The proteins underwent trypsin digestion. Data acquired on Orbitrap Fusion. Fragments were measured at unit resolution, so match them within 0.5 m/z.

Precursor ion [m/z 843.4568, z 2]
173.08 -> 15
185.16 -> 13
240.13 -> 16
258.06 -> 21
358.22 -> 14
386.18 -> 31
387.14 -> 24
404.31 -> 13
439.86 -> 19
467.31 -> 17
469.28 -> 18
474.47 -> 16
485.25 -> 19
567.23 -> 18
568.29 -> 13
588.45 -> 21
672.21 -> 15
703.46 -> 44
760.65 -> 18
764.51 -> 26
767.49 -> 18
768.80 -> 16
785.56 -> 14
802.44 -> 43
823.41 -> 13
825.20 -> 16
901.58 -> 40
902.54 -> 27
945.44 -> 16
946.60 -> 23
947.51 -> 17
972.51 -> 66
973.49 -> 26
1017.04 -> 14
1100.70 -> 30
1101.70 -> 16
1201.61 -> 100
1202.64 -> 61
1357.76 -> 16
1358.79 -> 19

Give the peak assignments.
y_3 +QEK = 404.31 | y_5 +AI = 588.45 | y_6 +D = 703.46 | y_7 +V = 802.44 | y_8 +V = 901.58 | y_9 +A = 972.51 | y_10 +Q = 1100.70 | y_11 +T = 1201.61 | y_13 +GV = 1357.76 | b_3 +VTG = 258.06 | b_5 +AG = 386.18 | b_6 +V = 485.25 | b_3-H2O = 240.13 | b_6-H2O = 467.31 | b_9-H2O = 767.49 | a_2 = 173.08 | a_5 = 358.22 | y_8 iso1 = 902.54 | y_9 iso1 = 973.49 | y_10 iso1 = 1101.70 | y_11 iso1 = 1202.64

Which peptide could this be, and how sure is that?
VTGAGVTQAVVDAIQEK (high)

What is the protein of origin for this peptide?
CRM-domain containing factor CFM3B, chloroplastic (CFM3B, F4JVH1), residues 243 to 259; number of other genes with the same peptide: 4.